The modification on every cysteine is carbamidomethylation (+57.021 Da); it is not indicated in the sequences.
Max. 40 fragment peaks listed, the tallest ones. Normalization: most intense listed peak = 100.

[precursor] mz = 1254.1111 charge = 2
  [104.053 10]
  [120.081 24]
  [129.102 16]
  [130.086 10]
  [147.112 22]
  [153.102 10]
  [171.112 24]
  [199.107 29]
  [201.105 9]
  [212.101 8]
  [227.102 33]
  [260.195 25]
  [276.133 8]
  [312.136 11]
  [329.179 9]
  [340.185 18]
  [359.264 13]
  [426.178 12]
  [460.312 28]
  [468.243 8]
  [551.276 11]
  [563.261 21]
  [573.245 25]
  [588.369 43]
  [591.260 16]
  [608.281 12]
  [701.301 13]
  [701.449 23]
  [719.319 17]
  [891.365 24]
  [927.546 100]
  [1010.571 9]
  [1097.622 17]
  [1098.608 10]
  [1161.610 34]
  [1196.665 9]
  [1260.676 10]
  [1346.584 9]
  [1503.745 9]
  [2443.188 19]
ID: TPMGGFQGDLNEVSM[+15.9949]PELGATVIK (99%)
Modifications: oxidation on M15
Monoisotopic mass: 2506.2084 Da
Share of listed intensity explained: 87%
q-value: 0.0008
Measured neutral mass: 2506.208 Da
Peak identities: y_1 at 147.112, y_2 at 260.195, y_3 at 359.264, y_4 at 460.312, y_6 at 588.369, y_7 at 701.449, y_9 at 927.546, y_11 at 1161.610, y_12 at 1260.676, y_14 at 1503.745, b_2 at 199.107, b_6 at 591.260, b_7 at 719.319, b_9 at 891.365, b_13 at 1346.584, y_1-H2O at 129.102, y_1-NH3 at 130.086, y_11-CH4SO at 1097.622, b_3-H2O at 312.136, b_5-H2O at 426.178, b_6-H2O at 573.245, b_7-H2O at 701.301, a_2 at 171.112, a_6 at 563.261, PE internal at 227.102, FQ internal at 276.133, GATV internal at 329.179, PEL internal at 340.185, PELGA internal at 468.243, imm M at 104.053, imm F at 120.081

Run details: The protease here was trypsin. Run on Q Exactive. Processing: isotope clusters collapsed and converted to charge 1; other peaks left as measured.